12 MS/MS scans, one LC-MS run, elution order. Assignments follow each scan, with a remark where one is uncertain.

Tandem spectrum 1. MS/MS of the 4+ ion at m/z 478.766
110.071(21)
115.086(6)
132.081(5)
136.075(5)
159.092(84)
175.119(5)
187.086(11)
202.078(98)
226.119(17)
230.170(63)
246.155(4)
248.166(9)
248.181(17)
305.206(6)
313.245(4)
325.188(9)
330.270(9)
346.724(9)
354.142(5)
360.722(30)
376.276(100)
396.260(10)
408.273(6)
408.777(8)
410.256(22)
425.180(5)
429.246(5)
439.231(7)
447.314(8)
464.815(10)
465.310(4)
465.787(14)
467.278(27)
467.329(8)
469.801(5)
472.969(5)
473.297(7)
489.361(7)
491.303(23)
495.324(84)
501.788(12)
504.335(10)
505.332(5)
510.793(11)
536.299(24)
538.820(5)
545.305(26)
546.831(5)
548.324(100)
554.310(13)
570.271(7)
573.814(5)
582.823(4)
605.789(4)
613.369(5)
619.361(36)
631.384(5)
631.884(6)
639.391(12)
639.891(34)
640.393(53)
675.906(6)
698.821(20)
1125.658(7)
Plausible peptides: {"K(tmt)HPQVNSSWAGDK(tmt)": "60%", "(tmt)-KHPQVNSSWAGDK(tmt)": "35%"}
Precursor neutral mass: 1911.035 Da
Fragment ions (first sequence):
110.071(21) <immonium H>
115.086(6) <?>
132.081(5) <?>
136.075(5) <?>
159.092(84) <immonium W>
175.119(5) <?>
187.086(11) <?>
202.078(98) <?>
226.119(17) <int PQ>
230.170(63) <cleaved tag>
246.155(4) <y_2^2>
248.166(9) <b_2^2>
248.181(17) <?>
305.206(6) <?>
313.245(4) <?>
325.188(9) <int PQV>
330.270(9) <a_1>
346.724(9) <?>
354.142(5) <?>
360.722(30) <b_4^2>
376.276(100) <y_1>
396.260(10) <?>
408.273(6) <?>
408.777(8) <?>
410.256(22) <b_5^2>
425.180(5) <?>
429.246(5) <?>
439.231(7) <int PQVN>
447.314(8) <?>
464.815(10) <?>
465.310(4) <?>
465.787(14) <?>
467.278(27) <b_6^2>
467.329(8) <a_2>
469.801(5) <?>
472.969(5) <?>
473.297(7) <y_2-H2O>
489.361(7) <?>
491.303(23) <y_2>
495.324(84) <b_2>
501.788(12) <b_7-H2O^2>
504.335(10) <?>
505.332(5) <?>
510.793(11) <b_7^2>
536.299(24) <?>
538.820(5) <?>
545.305(26) <b_8-H2O^2>
546.831(5) <?>
548.324(100) <y_3>
554.310(13) <b_8^2>
570.271(7) <?>
573.814(5) <?>
582.823(4) <?>
605.789(4) <?>
613.369(5) <?>
619.361(36) <y_4>
631.384(5) <?>
631.884(6) <?>
639.391(12) <?>
639.891(34) <?>
640.393(53) <?>
675.906(6) <?>
698.821(20) <?>
1125.658(7) <?>

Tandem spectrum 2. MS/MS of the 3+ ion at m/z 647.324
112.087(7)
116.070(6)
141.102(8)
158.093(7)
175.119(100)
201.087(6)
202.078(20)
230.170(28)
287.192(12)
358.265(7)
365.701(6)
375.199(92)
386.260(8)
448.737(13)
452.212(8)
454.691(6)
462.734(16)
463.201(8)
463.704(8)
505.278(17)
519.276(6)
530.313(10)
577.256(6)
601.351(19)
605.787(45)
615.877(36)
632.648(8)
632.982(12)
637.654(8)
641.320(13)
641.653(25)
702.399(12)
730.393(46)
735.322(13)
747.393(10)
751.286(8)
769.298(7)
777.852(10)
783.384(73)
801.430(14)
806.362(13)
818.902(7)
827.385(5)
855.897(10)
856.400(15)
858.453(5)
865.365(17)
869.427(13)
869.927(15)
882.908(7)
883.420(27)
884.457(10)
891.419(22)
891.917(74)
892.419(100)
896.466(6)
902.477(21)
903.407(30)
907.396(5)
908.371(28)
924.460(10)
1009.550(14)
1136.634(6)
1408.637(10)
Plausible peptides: no reliable match
Precursor neutral mass: 1938.950 Da

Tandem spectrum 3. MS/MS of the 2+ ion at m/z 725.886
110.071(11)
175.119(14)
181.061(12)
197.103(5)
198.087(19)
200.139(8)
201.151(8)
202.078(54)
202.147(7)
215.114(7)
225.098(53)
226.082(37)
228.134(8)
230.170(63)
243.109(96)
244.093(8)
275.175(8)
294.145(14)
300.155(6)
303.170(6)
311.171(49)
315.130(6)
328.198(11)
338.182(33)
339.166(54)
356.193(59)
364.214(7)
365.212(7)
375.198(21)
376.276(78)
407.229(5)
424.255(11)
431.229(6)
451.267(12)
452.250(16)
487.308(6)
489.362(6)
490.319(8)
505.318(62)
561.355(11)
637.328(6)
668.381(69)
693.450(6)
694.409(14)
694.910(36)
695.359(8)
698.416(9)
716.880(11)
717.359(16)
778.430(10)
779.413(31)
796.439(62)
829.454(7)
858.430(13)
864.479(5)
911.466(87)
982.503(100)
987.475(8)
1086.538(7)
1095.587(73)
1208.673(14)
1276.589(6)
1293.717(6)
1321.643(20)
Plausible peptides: {"QNILADQYEK(tmt)": "90%"}
Modifications: a TMT 6/10/11-plex tag on K10 | Precursor neutral mass: 1449.757 Da
Fragment ions:
110.071(11) <?>
175.119(14) <?>
181.061(12) <?>
197.103(5) <?>
198.087(19) <?>
200.139(8) <int NI-CO>
201.151(8) <?>
202.078(54) <?>
202.147(7) <?>
215.114(7) <a_2>
225.098(53) <b_2-H2O>
226.082(37) <b_2-NH3>
228.134(8) <int NI>
230.170(63) <cleaved tag>
243.109(96) <b_2>
244.093(8) <int DQ>
275.175(8) <?>
294.145(14) <?>
300.155(6) <int LAD>
303.170(6) <?>
311.171(49) <?>
315.130(6) <int ADQ>
328.198(11) <a_3>
338.182(33) <b_3-H2O>
339.166(54) <b_3-NH3>
356.193(59) <b_3>
364.214(7) <?>
365.212(7) <?>
375.198(21) <?>
376.276(78) <y_1>
407.229(5) <?>
424.255(11) <?>
431.229(6) <?>
451.267(12) <b_4-H2O>
452.250(16) <b_4-NH3>
487.308(6) <y_2-H2O>
489.362(6) <?>
490.319(8) <?>
505.318(62) <y_2>
561.355(11) <?>
637.328(6) <b_6-H2O>
668.381(69) <y_3>
693.450(6) <?>
694.409(14) <?>
694.910(36) <?>
695.359(8) <?>
698.416(9) <?>
716.880(11) <precursor-H2O^2>
717.359(16) <?>
778.430(10) <y_4-H2O>
779.413(31) <y_4-NH3>
796.439(62) <y_4>
829.454(7) <?>
858.430(13) <?>
864.479(5) <?>
911.466(87) <y_5>
982.503(100) <y_6>
987.475(8) <?>
1086.538(7) <?>
1095.587(73) <y_7>
1208.673(14) <y_8>
1276.589(6) <?>
1293.717(6) <?>
1321.643(20) <?>

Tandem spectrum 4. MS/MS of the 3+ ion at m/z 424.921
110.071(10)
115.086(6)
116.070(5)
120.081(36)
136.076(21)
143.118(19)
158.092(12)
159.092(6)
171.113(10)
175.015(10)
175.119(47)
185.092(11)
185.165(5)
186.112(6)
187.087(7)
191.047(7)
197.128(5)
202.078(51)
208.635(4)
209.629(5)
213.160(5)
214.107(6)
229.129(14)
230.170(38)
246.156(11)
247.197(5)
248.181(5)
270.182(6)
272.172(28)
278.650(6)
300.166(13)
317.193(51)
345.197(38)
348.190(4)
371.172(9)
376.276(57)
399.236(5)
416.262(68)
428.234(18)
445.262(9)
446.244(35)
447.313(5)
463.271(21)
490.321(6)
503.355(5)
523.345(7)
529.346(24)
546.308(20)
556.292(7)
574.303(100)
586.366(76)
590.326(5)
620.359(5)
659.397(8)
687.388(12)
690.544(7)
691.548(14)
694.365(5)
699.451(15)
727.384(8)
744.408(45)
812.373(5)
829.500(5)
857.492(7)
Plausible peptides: {"(tmt)-N(deam)TQLGLVAAR": "99%"}
Modifications: a TMT 6/10/11-plex tag on the N-terminus and deamidation on N1 | Precursor neutral mass: 1271.741 Da
Fragment ions:
110.071(10) <?>
115.086(6) <?>
116.070(5) <?>
120.081(36) <?>
136.076(21) <?>
143.118(19) <int LG-CO>
158.092(12) <y_1-NH3>
159.092(6) <?>
171.113(10) <int LG>
175.015(10) <?>
175.119(47) <y_1>
185.092(11) <?>
185.165(5) <int LV-CO>
186.112(6) <?>
187.087(7) <?>
191.047(7) <?>
197.128(5) <?>
202.078(51) <?>
208.635(4) <y_4^2>
209.629(5) <?>
213.160(5) <int LV>
214.107(6) <?>
229.129(14) <y_2-NH3>
230.170(38) <cleaved tag>
246.156(11) <y_2>
247.197(5) <?>
248.181(5) <?>
270.182(6) <int GLV>
272.172(28) <?>
278.650(6) <?>
300.166(13) <y_3-NH3>
317.193(51) <y_3>
345.197(38) <b_1>
348.190(4) <?>
371.172(9) <?>
376.276(57) <?>
399.236(5) <y_4-NH3>
416.262(68) <y_4>
428.234(18) <b_2-H2O>
445.262(9) <?>
446.244(35) <b_2>
447.313(5) <?>
463.271(21) <?>
490.321(6) <?>
503.355(5) <?>
523.345(7) <?>
529.346(24) <y_5>
546.308(20) <a_3>
556.292(7) <b_3-H2O>
574.303(100) <b_3>
586.366(76) <y_6>
590.326(5) <?>
620.359(5) <?>
659.397(8) <?>
687.388(12) <b_4>
690.544(7) <?>
691.548(14) <?>
694.365(5) <?>
699.451(15) <y_7>
727.384(8) <b_5-NH3>
744.408(45) <b_5>
812.373(5) <?>
829.500(5) <a_6>
857.492(7) <b_6>

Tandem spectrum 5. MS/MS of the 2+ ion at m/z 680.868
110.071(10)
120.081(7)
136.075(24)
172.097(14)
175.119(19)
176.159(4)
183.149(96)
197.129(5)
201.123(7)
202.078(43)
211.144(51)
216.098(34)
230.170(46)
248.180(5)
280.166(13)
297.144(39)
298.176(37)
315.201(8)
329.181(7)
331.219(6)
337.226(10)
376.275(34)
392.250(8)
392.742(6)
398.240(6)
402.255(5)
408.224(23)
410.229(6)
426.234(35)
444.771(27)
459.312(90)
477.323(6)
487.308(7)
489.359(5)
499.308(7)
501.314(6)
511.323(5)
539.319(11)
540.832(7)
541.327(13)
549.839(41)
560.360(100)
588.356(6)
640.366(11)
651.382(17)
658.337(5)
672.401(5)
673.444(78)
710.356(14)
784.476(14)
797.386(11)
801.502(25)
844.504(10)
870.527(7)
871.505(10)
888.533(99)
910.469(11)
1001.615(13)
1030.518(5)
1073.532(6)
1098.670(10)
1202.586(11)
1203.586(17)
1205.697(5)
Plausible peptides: {"(tmt)-TYTN(deam)SLYLR": "75%", "anything else": "25%"}
Precursor neutral mass: 1359.721 Da
Fragment ions:
110.071(10) <?>
120.081(7) <?>
136.075(24) <immonium Y>
172.097(14) <?>
175.119(19) <y_1>
176.159(4) <?>
183.149(96) <?>
197.129(5) <?>
201.123(7) <?>
202.078(43) <?>
211.144(51) <?>
216.098(34) <?>
230.170(46) <cleaved tag>
248.180(5) <?>
280.166(13) <?>
297.144(39) <?>
298.176(37) <?>
315.201(8) <?>
329.181(7) <?>
331.219(6) <b_1>
337.226(10) <?>
376.275(34) <?>
392.250(8) <?>
392.742(6) <?>
398.240(6) <?>
402.255(5) <?>
408.224(23) <?>
410.229(6) <?>
426.234(35) <?>
444.771(27) <?>
459.312(90) <?>
477.323(6) <?>
487.308(7) <?>
489.359(5) <?>
499.308(7) <?>
501.314(6) <?>
511.323(5) <?>
539.319(11) <?>
540.832(7) <?>
541.327(13) <?>
549.839(41) <?>
560.360(100) <?>
588.356(6) <?>
640.366(11) <?>
651.382(17) <y_5>
658.337(5) <?>
672.401(5) <?>
673.444(78) <?>
710.356(14) <b_4>
784.476(14) <?>
797.386(11) <b_5>
801.502(25) <?>
844.504(10) <?>
870.527(7) <?>
871.505(10) <?>
888.533(99) <?>
910.469(11) <b_6>
1001.615(13) <?>
1030.518(5) <y_8>
1073.532(6) <b_7>
1098.670(10) <?>
1202.586(11) <?>
1203.586(17) <?>
1205.697(5) <?>

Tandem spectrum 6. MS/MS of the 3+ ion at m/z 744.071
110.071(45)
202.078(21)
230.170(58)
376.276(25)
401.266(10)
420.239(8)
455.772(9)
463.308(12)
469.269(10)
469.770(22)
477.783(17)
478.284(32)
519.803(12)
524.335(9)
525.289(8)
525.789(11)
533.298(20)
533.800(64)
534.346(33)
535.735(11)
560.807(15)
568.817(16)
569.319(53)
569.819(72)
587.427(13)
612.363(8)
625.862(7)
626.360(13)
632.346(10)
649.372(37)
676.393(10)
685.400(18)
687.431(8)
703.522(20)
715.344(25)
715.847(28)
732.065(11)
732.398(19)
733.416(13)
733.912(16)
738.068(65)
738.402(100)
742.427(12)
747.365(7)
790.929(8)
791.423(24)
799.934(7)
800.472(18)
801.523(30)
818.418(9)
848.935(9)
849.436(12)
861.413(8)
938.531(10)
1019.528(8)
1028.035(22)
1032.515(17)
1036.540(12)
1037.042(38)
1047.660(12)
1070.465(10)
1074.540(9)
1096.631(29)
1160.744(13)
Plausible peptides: no confident match
Precursor neutral mass: 2229.191 Da

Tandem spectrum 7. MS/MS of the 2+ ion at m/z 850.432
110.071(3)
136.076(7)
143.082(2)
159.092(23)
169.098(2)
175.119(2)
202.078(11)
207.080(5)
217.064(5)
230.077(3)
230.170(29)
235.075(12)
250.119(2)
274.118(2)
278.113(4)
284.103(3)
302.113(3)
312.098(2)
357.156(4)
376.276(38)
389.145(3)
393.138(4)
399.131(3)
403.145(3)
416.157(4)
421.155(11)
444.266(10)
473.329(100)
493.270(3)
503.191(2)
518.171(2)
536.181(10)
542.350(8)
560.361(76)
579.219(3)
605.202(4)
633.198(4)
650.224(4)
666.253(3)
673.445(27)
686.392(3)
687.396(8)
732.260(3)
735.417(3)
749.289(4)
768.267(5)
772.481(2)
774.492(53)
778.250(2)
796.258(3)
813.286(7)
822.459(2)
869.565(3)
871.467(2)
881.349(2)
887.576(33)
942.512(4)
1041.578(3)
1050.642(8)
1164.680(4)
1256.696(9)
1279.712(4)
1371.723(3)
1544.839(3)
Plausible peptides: {"M(ox)SWDNYLTISPK(tmt)": "99%"}
Modifications: oxidation on M1 and a TMT 6/10/11-plex tag on K12 | Precursor neutral mass: 1698.849 Da
Fragment ions:
110.071(3) <?>
136.076(7) <immonium Y>
143.082(2) <?>
159.092(23) <immonium W>
169.098(2) <?>
175.119(2) <?>
202.078(11) <?>
207.080(5) <a_2>
217.064(5) <b_2-H2O>
230.077(3) <int DN>
230.170(29) <cleaved tag>
235.075(12) <b_2>
250.119(2) <int NY-CO>
274.118(2) <int SW>
278.113(4) <int NY>
284.103(3) <?>
302.113(3) <int WD>
312.098(2) <?>
357.156(4) <b_3-CH4SO>
376.276(38) <y_1>
389.145(3) <int SWD>
393.138(4) <int DNY>
399.131(3) <?>
403.145(3) <b_3-H2O>
416.157(4) <int WDN>
421.155(11) <b_3>
444.266(10) <?>
473.329(100) <y_2>
493.270(3) <?>
503.191(2) <int SWDN>
518.171(2) <b_4-H2O>
536.181(10) <b_4>
542.350(8) <y_3-H2O>
560.361(76) <y_3>
579.219(3) <int WDNY>
605.202(4) <?>
633.198(4) <b_5-NH3>
650.224(4) <b_5>
666.253(3) <?>
673.445(27) <y_4>
686.392(3) <?>
687.396(8) <?>
732.260(3) <?>
735.417(3) <?>
749.289(4) <b_6-CH4SO>
768.267(5) <?>
772.481(2) <?>
774.492(53) <y_5>
778.250(2) <?>
796.258(3) <b_6-NH3>
813.286(7) <b_6>
822.459(2) <?>
869.565(3) <y_6-H2O>
871.467(2) <?>
881.349(2) <?>
887.576(33) <y_6>
942.512(4) <?>
1041.578(3) <?>
1050.642(8) <y_7>
1164.680(4) <y_8>
1256.696(9) <?>
1279.712(4) <y_9>
1371.723(3) <?>
1544.839(3) <?>

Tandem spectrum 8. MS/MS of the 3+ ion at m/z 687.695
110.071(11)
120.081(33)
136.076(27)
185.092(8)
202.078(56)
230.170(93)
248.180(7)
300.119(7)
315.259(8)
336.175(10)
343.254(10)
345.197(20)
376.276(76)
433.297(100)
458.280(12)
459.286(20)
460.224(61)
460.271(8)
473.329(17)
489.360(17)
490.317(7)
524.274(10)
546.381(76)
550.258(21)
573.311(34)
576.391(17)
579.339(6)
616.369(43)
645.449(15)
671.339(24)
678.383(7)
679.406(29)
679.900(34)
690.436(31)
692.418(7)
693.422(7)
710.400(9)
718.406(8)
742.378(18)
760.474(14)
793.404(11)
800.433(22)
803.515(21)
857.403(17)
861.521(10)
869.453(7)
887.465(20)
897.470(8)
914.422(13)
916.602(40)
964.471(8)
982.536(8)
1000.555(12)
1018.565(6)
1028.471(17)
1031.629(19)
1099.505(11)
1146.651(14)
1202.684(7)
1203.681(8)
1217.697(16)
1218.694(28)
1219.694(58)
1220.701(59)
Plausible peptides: {"(tmt)-M(ox)FFAN(deam)GNATTDVIGK(tmt)": "99%"}
Modifications: a TMT 6/10/11-plex tag on the N-terminus, oxidation on M1, deamidation on N5 and a TMT 6/10/11-plex tag on K15 | Precursor neutral mass: 2060.063 Da
Fragment ions:
110.071(11) <?>
120.081(33) <immonium F>
136.076(27) <?>
185.092(8) <?>
202.078(56) <?>
230.170(93) <cleaved tag>
248.180(7) <?>
300.119(7) <?>
315.259(8) <?>
336.175(10) <?>
343.254(10) <?>
345.197(20) <?>
376.276(76) <y_1>
433.297(100) <y_2>
458.280(12) <?>
459.286(20) <?>
460.224(61) <?>
460.271(8) <?>
473.329(17) <?>
489.360(17) <?>
490.317(7) <?>
524.274(10) <b_2>
546.381(76) <y_3>
550.258(21) <?>
573.311(34) <?>
576.391(17) <?>
579.339(6) <?>
616.369(43) <?>
645.449(15) <y_4>
671.339(24) <b_3>
678.383(7) <b_4-CH4SO>
679.406(29) <?>
679.900(34) <?>
690.436(31) <?>
692.418(7) <?>
693.422(7) <?>
710.400(9) <?>
718.406(8) <?>
742.378(18) <b_4>
760.474(14) <y_5>
793.404(11) <b_5-CH4SO>
800.433(22) <?>
803.515(21) <?>
857.403(17) <b_5>
861.521(10) <y_6>
869.453(7) <?>
887.465(20) <?>
897.470(8) <?>
914.422(13) <b_6>
916.602(40) <?>
964.471(8) <b_7-CH4SO>
982.536(8) <?>
1000.555(12) <?>
1018.565(6) <?>
1028.471(17) <b_7>
1031.629(19) <?>
1099.505(11) <b_8>
1146.651(14) <?>
1202.684(7) <?>
1203.681(8) <?>
1217.697(16) <?>
1218.694(28) <?>
1219.694(58) <?>
1220.701(59) <?>

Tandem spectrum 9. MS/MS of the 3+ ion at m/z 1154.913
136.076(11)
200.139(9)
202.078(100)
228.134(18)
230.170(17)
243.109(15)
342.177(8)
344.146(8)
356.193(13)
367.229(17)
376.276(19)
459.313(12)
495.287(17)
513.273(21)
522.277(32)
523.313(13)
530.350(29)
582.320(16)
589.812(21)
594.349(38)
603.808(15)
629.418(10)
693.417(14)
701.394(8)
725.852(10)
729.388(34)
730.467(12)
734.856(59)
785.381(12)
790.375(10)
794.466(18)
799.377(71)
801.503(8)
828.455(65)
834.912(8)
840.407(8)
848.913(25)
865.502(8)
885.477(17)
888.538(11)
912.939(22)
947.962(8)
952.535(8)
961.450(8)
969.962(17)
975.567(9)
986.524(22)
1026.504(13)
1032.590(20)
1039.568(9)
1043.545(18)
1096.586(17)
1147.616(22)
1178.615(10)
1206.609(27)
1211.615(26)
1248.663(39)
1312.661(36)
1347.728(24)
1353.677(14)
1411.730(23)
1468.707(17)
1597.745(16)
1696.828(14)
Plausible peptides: {"(tmt)-HQSFVGTGYFDEVQNIVTN(deam)GSSATVAM(ox)K(tmt)": "90%"}
Modifications: a TMT 6/10/11-plex tag on the N-terminus, deamidation on N19, oxidation on M27 and a TMT 6/10/11-plex tag on K28 | Precursor neutral mass: 3461.717 Da
Fragment ions:
136.076(11) <immonium Y>
200.139(9) <int VQ-CO>
202.078(100) <?>
228.134(18) <int VQ>
230.170(17) <cleaved tag>
243.109(15) <int QN>
342.177(8) <int VQN>
344.146(8) <int DEV>
356.193(13) <b_4-H2O^2>
367.229(17) <b_1>
376.276(19) <y_1>
459.313(12) <y_2-CH4SO>
495.287(17) <b_2>
513.273(21) <b_8-H2O^2>
522.277(32) <b_8^2>
523.313(13) <y_2>
530.350(29) <y_3-CH4SO>
582.320(16) <b_3>
589.812(21) <?>
594.349(38) <y_3>
603.808(15) <b_9^2>
629.418(10) <y_4-CH4SO>
693.417(14) <y_4>
701.394(8) <a_4>
725.852(10) <b_11-H2O^2>
729.388(34) <b_4>
730.467(12) <y_5-CH4SO>
734.856(59) <b_11^2>
785.381(12) <?>
790.375(10) <b_12-H2O^2>
794.466(18) <y_5>
799.377(71) <b_12^2>
801.503(8) <y_6-CH4SO>
828.455(65) <b_5>
834.912(8) <?>
840.407(8) <?>
848.913(25) <b_13^2>
865.502(8) <y_6>
885.477(17) <b_6>
888.538(11) <y_7-CH4SO>
912.939(22) <b_14^2>
947.962(8) <?>
952.535(8) <y_7>
961.450(8) <b_15-NH3^2>
969.962(17) <b_15^2>
975.567(9) <y_8-CH4SO>
986.524(22) <b_7>
1026.504(13) <b_16^2>
1032.590(20) <y_9-CH4SO>
1039.568(9) <y_8>
1043.545(18) <b_8>
1096.586(17) <y_9>
1147.616(22) <y_10-CH4SO>
1178.615(10) <a_9>
1206.609(27) <b_9>
1211.615(26) <y_10>
1248.663(39) <y_11-CH4SO>
1312.661(36) <y_11>
1347.728(24) <y_12-CH4SO>
1353.677(14) <b_10>
1411.730(23) <y_12>
1468.707(17) <b_11>
1597.745(16) <b_12>
1696.828(14) <b_13>

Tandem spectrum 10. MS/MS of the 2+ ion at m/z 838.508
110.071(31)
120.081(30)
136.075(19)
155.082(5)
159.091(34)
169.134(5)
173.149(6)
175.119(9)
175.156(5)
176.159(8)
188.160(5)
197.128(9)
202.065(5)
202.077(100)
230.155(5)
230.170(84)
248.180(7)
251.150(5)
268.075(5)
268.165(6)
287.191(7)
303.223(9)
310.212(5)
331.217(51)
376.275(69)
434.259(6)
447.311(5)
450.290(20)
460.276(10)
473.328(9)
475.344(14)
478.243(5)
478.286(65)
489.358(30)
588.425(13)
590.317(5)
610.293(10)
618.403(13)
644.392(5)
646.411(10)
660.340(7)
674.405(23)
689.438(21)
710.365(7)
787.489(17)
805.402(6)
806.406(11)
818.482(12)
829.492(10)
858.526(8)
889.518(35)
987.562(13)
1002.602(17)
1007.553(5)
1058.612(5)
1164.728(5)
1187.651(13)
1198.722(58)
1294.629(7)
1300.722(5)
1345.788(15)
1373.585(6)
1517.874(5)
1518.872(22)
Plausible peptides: {"(tmt)-TFPVIAQ(deam)AELK(tmt)": "99%"}
Modifications: a TMT 6/10/11-plex tag on the N-terminus, deamidation on Q7 and a TMT 6/10/11-plex tag on K11 | Precursor neutral mass: 1675.001 Da
Fragment ions:
110.071(31) <?>
120.081(30) <immonium F>
136.075(19) <?>
155.082(5) <?>
159.091(34) <?>
169.134(5) <int PV-CO>
173.149(6) <?>
175.119(9) <?>
175.156(5) <?>
176.159(8) <?>
188.160(5) <?>
197.128(9) <int PV>
202.065(5) <?>
202.077(100) <?>
230.155(5) <?>
230.170(84) <cleaved tag>
248.180(7) <?>
251.150(5) <?>
268.075(5) <?>
268.165(6) <?>
287.191(7) <?>
303.223(9) <a_1>
310.212(5) <int PVI>
331.217(51) <b_1>
376.275(69) <y_1>
434.259(6) <?>
447.311(5) <?>
450.290(20) <a_2>
460.276(10) <b_2-H2O>
473.328(9) <?>
475.344(14) <?>
478.243(5) <?>
478.286(65) <b_2>
489.358(30) <y_2>
588.425(13) <?>
590.317(5) <?>
610.293(10) <?>
618.403(13) <y_3>
644.392(5) <?>
646.411(10) <a_4>
660.340(7) <?>
674.405(23) <b_4>
689.438(21) <y_4>
710.365(7) <?>
787.489(17) <b_5>
805.402(6) <?>
806.406(11) <?>
818.482(12) <y_5>
829.492(10) <precursor-H2O^2>
858.526(8) <b_6>
889.518(35) <y_6>
987.562(13) <b_7>
1002.602(17) <y_7>
1007.553(5) <?>
1058.612(5) <b_8>
1164.728(5) <?>
1187.651(13) <b_9>
1198.722(58) <y_9>
1294.629(7) <?>
1300.722(5) <b_10>
1345.788(15) <y_10>
1373.585(6) <?>
1517.874(5) <?>
1518.872(22) <?>

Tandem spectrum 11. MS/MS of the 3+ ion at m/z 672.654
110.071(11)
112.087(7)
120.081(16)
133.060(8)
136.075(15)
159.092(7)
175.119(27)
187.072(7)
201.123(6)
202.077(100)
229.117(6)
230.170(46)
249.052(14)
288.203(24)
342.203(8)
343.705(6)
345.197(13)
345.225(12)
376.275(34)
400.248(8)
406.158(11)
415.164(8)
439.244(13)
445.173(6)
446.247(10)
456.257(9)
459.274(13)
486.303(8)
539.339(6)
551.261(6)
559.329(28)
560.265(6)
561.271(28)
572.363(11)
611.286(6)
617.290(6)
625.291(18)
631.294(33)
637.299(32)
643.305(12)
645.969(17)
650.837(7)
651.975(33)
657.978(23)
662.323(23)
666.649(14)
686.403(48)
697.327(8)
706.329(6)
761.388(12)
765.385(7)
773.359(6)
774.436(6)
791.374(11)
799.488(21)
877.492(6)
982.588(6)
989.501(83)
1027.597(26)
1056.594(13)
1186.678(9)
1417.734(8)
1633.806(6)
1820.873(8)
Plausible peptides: {"(tmt)-DTDTVIAIEEMGEIGR with a calcium ion in place of two protons (+37.947 Da); the site is not settled": "90%"}
Precursor neutral mass: 2014.940 Da
Fragment ions:
110.071(11) <?>
112.087(7) <immonium R-NH3>
120.081(16) <?>
133.060(8) <?>
136.075(15) <?>
159.092(7) <?>
175.119(27) <y_1>
187.072(7) <?>
201.123(6) <?>
202.077(100) <?>
229.117(6) <?>
230.170(46) <cleaved tag>
249.052(14) <?>
288.203(24) <?>
342.203(8) <?>
343.705(6) <?>
345.197(13) <b_1>
345.225(12) <y_3>
376.275(34) <?>
400.248(8) <?>
406.158(11) <y_7-H2O^2>
415.164(8) <y_7^2>
439.244(13) <?>
445.173(6) <?>
446.247(10) <b_2>
456.257(9) <y_4-H2O>
459.274(13) <?>
486.303(8) <?>
539.339(6) <?>
551.261(6) <?>
559.329(28) <?>
560.265(6) <?>
561.271(28) <b_3>
572.363(11) <?>
611.286(6) <?>
617.290(6) <?>
625.291(18) <?>
631.294(33) <?>
637.299(32) <?>
643.305(12) <?>
645.969(17) <?>
650.837(7) <?>
651.975(33) <?>
657.978(23) <?>
662.323(23) <b_4>
666.649(14) <precursor-H2O^3>
686.403(48) <?>
697.327(8) <?>
706.329(6) <?>
761.388(12) <b_5>
765.385(7) <?>
773.359(6) <?>
774.436(6) <?>
791.374(11) <?>
799.488(21) <?>
877.492(6) <?>
982.588(6) <?>
989.501(83) <?>
1027.597(26) <?>
1056.594(13) <?>
1186.678(9) <?>
1417.734(8) <?>
1633.806(6) <?>
1820.873(8) <?>

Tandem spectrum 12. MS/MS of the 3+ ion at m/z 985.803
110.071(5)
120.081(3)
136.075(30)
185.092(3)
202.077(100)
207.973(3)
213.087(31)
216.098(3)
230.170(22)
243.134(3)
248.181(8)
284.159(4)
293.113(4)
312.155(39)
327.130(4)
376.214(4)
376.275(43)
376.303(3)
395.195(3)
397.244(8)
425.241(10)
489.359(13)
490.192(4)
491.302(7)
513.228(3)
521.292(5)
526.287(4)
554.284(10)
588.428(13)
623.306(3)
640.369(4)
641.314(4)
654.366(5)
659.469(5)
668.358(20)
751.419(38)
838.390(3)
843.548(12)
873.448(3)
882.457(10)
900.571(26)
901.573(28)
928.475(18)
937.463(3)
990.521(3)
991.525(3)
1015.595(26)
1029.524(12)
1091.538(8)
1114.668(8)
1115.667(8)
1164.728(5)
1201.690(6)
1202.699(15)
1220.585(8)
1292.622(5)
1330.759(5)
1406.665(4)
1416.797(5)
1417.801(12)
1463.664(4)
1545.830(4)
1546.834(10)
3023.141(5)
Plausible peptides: {"(tmt)-YQFPYYEAN(deam)GYSNVFMPYDK(tmt)": "90%"}
Modifications: a TMT 6/10/11-plex tag on the N-terminus, deamidation on N9 and a TMT 6/10/11-plex tag on K20 | Precursor neutral mass: 2954.387 Da
Fragment ions:
110.071(5) <?>
120.081(3) <immonium F>
136.075(30) <immonium Y>
185.092(3) <?>
202.077(100) <?>
207.973(3) <?>
213.087(31) <?>
216.098(3) <?>
230.170(22) <cleaved tag>
243.134(3) <?>
248.181(8) <?>
284.159(4) <?>
293.113(4) <?>
312.155(39) <?>
327.130(4) <?>
376.214(4) <y_4^2>
376.275(43) <y_1>
376.303(3) <?>
395.195(3) <?>
397.244(8) <?>
425.241(10) <?>
489.359(13) <?>
490.192(4) <?>
491.302(7) <y_2>
513.228(3) <?>
521.292(5) <b_2>
526.287(4) <?>
554.284(10) <?>
588.428(13) <?>
623.306(3) <?>
640.369(4) <a_3>
641.314(4) <?>
654.366(5) <y_3>
659.469(5) <?>
668.358(20) <b_3>
751.419(38) <y_4>
838.390(3) <?>
843.548(12) <?>
873.448(3) <?>
882.457(10) <y_5>
900.571(26) <?>
901.573(28) <?>
928.475(18) <b_5>
937.463(3) <?>
990.521(3) <?>
991.525(3) <?>
1015.595(26) <?>
1029.524(12) <y_6>
1091.538(8) <b_6>
1114.668(8) <?>
1115.667(8) <?>
1164.728(5) <?>
1201.690(6) <?>
1202.699(15) <?>
1220.585(8) <b_7>
1292.622(5) <?>
1330.759(5) <?>
1406.665(4) <?>
1416.797(5) <?>
1417.801(12) <?>
1463.664(4) <b_10>
1545.830(4) <?>
1546.834(10) <?>
3023.141(5) <?>

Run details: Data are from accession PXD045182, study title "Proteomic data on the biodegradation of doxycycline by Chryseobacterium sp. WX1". Sampled organism(s): Chryseobacterium sp. P567. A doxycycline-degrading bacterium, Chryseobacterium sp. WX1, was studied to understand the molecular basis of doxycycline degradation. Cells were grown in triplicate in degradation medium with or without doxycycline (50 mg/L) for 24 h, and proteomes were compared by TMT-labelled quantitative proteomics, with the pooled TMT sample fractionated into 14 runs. Recorded for this sample: strain: WX1; material: cells; time: 24 h; medium: doxycycline degradation medium. The digest was prepared with trypsin. Recorded with HCD fragmentation (instrument: Orbitrap Exploris 480).